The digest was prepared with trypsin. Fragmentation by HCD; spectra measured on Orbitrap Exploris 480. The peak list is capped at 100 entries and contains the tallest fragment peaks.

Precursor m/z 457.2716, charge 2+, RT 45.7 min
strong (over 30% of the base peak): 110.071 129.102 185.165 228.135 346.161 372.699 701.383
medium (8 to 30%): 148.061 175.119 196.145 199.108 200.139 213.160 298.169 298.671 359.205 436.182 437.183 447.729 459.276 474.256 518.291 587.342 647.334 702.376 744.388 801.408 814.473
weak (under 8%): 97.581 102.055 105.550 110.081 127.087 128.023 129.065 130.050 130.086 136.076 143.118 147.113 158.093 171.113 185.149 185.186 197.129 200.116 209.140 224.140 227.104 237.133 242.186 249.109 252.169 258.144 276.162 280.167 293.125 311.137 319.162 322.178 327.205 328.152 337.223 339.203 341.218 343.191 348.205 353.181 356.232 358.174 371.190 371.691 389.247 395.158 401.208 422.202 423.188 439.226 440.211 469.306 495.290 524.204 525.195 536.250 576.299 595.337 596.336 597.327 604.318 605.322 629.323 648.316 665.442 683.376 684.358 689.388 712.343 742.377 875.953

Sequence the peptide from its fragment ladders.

Precursor at m/z 457.2716 and 2+, hence neutral mass 912.529 Da.

Reading from the C-terminal end, the y series starts at water plus a proton (19.018):
y1 148.061: +129.043 = E
y2 249.109: +101.048 = T
y3 346.161: +97.052 = P
y4 474.256: +128.095 = K
y5 587.342: +113.086 = L/I
y6 701.383: +114.041 = N
y7 814.473: +113.090 = L/I
Subtract the last y ion from the whole peptide (MH+): 99.06 = V

b ions read from the N-terminal end; the starting point is a proton (1.007):
b2 213.160: +212.153 = possibly L/I + V
b3 327.205: +114.045 = N
b ion 665.442: +338.237 = unidentified residues
MH+ minus water minus the last b ion: 230.08 = possibly E + T

It matches VLNIKPTE, which is 912.528 Da by calculation. Caveat: nothing in these steps tells L from I.

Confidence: 99%
Peak labels: immonium E (102.055); y(1)-H2O (130.050); y(1) (148.061); a(2) (185.165); b(2) (213.160); y(2) (249.109); b(3) (327.205); y(3)-H2O (328.152); int. LNI (341.218); y(3) (346.161); int. NIK (356.232); y(4) (474.256); y(5) (587.342); b(6) (665.442); y(6)-H2O (683.376); y(6)-NH3 (684.358); y(6) (701.383); y(7) (814.473)